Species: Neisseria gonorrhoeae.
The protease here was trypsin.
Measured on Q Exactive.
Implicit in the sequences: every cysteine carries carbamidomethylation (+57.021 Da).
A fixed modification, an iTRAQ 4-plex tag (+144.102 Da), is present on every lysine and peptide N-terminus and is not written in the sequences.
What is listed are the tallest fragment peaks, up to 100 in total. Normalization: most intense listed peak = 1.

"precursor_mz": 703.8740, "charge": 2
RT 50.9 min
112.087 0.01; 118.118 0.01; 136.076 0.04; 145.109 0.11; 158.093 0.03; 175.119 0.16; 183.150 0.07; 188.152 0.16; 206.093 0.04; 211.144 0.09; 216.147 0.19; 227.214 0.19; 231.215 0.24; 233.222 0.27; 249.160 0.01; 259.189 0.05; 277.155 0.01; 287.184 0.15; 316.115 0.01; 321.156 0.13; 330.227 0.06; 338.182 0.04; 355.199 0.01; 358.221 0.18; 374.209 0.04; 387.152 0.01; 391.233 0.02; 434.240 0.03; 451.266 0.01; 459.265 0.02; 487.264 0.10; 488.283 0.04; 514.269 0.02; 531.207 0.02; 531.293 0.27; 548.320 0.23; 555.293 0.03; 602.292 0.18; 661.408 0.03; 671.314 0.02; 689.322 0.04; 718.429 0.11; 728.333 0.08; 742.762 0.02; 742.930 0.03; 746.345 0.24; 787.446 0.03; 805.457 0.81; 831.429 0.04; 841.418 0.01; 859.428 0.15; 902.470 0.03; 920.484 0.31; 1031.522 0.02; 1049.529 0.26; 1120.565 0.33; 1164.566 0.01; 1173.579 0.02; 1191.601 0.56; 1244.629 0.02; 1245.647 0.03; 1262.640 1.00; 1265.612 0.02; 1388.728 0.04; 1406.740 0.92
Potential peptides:
1) AAAEDSGLPLYR: 99%
PTMs: only the fixed ones | Chemical formula: C59[13C]3H99N16[15N]O20 | Calculated monoisotopic mass: 1405.7323 Da | Backbone bonds with an ion: 11 of 11 | Protein's organism: Neisseria gonorrhoeae | Observed mass: 1405.733 Da | Order taken from the database: none
Matched peaks:
  175.119 y1
  338.182 y2
  451.266 y3
  548.320 y4
  661.408 y5
  718.429 y6
  805.457 y7
  920.484 y8
  1049.529 y9
  1120.565 y10
  1191.601 y11
  216.147 b1
  287.184 b2
  358.221 b3
  487.264 b4
  602.292 b5
  689.322 b6
  746.345 b7
  859.428 b8
  158.093 y1-NH3
  321.156 y2-NH3
  434.240 y3-NH3
  531.293 y4-NH3
  787.446 y7-H2O
  902.470 y8-H2O
  1031.522 y9-H2O
  671.314 b6-H2O
  728.333 b7-H2O
  841.418 b8-H2O
  188.152 a1
  259.189 a2
  330.227 a3
  831.429 a8
  1406.740 precursor
  183.150 internal LP-CO
  211.144 internal LP
  249.160 internal LY-CO
  277.155 internal LY
  316.115 internal AED
  355.199 internal SGLP
  374.209 internal PLY
  387.152 internal AAED
  112.087 R-NH3 immonium
  136.076 Y immonium
  145.109 cleaved tag